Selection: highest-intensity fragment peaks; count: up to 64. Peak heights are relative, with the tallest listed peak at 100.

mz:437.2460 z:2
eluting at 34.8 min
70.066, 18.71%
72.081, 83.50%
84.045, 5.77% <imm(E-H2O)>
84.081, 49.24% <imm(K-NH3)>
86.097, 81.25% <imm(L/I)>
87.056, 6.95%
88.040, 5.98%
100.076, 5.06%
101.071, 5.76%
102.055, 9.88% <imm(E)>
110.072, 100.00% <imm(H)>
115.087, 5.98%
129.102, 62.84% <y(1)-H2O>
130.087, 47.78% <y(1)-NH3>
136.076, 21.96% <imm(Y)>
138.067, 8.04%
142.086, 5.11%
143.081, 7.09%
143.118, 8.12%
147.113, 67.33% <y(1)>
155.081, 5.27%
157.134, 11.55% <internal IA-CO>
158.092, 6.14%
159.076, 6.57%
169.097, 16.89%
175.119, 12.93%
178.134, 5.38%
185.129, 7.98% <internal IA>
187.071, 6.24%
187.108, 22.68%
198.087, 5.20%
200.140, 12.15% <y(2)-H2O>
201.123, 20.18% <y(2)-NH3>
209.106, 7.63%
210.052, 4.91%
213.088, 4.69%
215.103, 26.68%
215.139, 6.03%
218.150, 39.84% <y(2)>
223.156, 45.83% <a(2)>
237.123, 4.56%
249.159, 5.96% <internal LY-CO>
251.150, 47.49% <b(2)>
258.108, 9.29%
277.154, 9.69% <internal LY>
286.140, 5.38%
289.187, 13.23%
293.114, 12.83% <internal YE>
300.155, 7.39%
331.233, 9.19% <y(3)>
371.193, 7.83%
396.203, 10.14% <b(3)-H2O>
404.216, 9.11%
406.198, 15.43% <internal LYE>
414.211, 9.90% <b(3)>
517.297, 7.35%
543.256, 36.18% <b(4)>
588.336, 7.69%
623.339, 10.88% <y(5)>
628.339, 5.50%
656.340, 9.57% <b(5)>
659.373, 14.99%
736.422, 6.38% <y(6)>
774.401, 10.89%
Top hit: HLYEIAK
Reliability: 99%
Other contenders: none
Modified residues: none
Calculated monoisotopic mass: 872.4756 Da
Bond coverage: 6 of 6
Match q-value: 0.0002
Source protein: Large ribosomal subunit protein uL11m (mrpl-11, P34264)
Position in protein: 118-124
Measured neutral mass: 872.477 Da
Residues whose order the peaks leave open: none

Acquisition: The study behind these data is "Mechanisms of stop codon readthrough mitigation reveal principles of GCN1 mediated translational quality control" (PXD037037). The study's record names Caenorhabditis elegans and Homo sapiens. enzyme=trypsin. Fragment spectra were generated by HCD and measured on Q Exactive HF.